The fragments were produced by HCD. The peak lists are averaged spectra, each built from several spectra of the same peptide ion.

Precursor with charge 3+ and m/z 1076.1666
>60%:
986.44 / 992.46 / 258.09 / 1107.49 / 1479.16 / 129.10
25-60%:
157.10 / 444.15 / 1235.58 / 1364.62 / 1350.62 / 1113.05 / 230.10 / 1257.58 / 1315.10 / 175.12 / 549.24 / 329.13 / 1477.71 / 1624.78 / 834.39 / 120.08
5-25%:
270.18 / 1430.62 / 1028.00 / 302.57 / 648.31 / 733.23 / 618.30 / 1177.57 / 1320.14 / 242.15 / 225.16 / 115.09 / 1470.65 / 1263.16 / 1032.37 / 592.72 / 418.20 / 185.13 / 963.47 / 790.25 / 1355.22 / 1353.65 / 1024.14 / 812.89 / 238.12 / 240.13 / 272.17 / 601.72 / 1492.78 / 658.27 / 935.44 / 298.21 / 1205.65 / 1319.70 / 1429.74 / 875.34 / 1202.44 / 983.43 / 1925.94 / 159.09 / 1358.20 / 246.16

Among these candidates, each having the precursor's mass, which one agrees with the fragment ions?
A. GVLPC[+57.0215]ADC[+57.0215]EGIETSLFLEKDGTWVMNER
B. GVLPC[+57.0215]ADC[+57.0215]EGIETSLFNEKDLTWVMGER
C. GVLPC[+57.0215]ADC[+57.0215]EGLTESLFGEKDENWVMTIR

Candidate A. Ion types: b and y; matched: 26 for A, 16 for B and 14 for C.

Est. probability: 99%
Peak labels:
120.08 imm F
129.10 a2+
157.10 b2+
159.09 imm W
175.12 y1+
230.10 int. PC[+57.0215]-CO
258.09 int. PC[+57.0215]
270.18 b3+
329.13 int. PC[+57.0215]A
418.20 y3+
444.15 int. PC[+57.0215]AD
549.24 y4+
618.30 y10++
648.31 y5+
733.23 int. PC[+57.0215]ADC[+57.0215]E
812.89 y13++
834.39 y6+
935.44 y7+
963.47 y16++
986.44 y25+++
992.46 y8+
1024.14 y26+++
1028.00 y17++
1107.49 y9+
1113.05 y19++
1177.57 y20++
1235.58 y10+
1257.58 y21++
1315.10 y22++
1350.62 y23++
1364.62 y11+
1430.62 y24++
1470.65 y25-NH3++
1477.71 y12+
1479.16 y25++
1624.78 y13+
1925.94 y16+